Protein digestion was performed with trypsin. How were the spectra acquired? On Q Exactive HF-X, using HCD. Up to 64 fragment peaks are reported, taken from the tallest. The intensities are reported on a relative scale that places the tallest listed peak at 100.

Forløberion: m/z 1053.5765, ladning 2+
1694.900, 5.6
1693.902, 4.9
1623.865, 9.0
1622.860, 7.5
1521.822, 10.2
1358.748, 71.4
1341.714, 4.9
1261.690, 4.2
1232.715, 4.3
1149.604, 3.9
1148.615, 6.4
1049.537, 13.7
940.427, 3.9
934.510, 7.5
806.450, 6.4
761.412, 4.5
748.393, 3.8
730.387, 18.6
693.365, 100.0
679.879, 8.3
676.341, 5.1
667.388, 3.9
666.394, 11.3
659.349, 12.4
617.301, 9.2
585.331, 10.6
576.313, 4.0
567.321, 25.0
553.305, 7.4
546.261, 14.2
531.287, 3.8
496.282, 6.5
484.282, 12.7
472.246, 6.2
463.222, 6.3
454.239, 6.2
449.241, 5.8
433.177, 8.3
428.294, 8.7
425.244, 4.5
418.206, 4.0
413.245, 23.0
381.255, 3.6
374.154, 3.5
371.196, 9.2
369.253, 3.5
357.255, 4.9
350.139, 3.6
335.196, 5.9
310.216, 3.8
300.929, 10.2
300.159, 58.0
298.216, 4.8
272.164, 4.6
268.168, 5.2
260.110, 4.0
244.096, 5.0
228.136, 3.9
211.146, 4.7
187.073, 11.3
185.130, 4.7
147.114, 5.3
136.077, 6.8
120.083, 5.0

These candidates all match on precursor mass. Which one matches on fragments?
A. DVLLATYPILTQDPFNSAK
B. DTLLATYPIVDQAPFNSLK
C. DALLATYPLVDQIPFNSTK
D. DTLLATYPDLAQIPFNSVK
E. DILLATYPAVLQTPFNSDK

Answer C: DALLATYPLVDQIPFNSTK. Matches among the b and y ions: 1 for A, 1 for B, 21 for C, 1 for D and 4 for E.

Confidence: 99%
Annotation: {"147.114": "y1", "335.196": "y3", "449.241": "y4", "693.365": "y6", "806.450": "y7", "934.510": "y8", "1049.537": "y9", "1148.615": "y10", "1261.690": "y11", "1358.748": "y12", "679.879": "y12++", "1521.822": "y13", "761.412": "y13++", "1622.860": "y14", "1693.902": "y15", "187.073": "b2", "300.159": "b3", "413.245": "b4", "484.282": "b5", "585.331": "b6", "748.393": "b7", "676.341": "y6-NH3", "1341.714": "y12-NH3", "567.321": "b6-H2O", "730.387": "b7-H2O", "272.164": "a3", "185.130": "int. AL", "211.146": "int. PL", "244.096": "int. DQ", "298.216": "int. ALL", "310.216": "int. PLV", "369.253": "int. ALLA", "425.244": "int. PLVD", "553.305": "int. PLVDQ", "666.394": "int. PLVDQI", "120.083": "imm. F", "136.077": "imm. Y", "1623.865": "y14 isotope", "1694.900": "y15 isotope"}